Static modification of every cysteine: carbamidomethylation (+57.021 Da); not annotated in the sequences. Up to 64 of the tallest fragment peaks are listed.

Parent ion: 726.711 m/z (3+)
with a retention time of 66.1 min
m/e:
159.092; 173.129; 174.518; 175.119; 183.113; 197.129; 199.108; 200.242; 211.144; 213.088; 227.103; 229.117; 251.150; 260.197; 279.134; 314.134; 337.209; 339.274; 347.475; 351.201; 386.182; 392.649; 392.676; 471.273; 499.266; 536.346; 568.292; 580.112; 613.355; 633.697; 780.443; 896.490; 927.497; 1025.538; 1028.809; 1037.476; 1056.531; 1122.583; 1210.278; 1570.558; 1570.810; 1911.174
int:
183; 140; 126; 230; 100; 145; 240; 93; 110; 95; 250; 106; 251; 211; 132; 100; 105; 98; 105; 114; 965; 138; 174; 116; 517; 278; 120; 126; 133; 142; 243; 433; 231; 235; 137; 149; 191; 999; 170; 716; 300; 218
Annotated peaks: y2 = 260.197, y4 = 536.346, y7 = 896.490, y8 = 1025.538, y9 = 1122.583, b3 = 386.182, b4 = 499.266, b8 = 927.497, b9 = 1056.531, b7-H2O = 780.443, b10-H2O++ = 568.292, a4 = 471.273, EP-CO internal = 199.108, EP internal = 227.103, VE internal = 229.117, HI internal = 251.150, PES internal = 314.134
What it could be:
1) TFHILSVEEPESCIYLLK: 90%
Theoretical neutral mass: 2177.1078 Da; Backbone bonds with an ion: 8 of 17; Taxon: Schistosoma mansoni; Precursor neutral mass: 2177.111 Da; Residues whose order the peaks leave open: T1-H3, L5-E8, S12-I14, Y15-L16, L17-K18

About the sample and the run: Derived from Schistosoma mansoni. Sample conditions: material: esophageal fragment; time: adult, 45 days after mouse infection. The digestion used trypsin.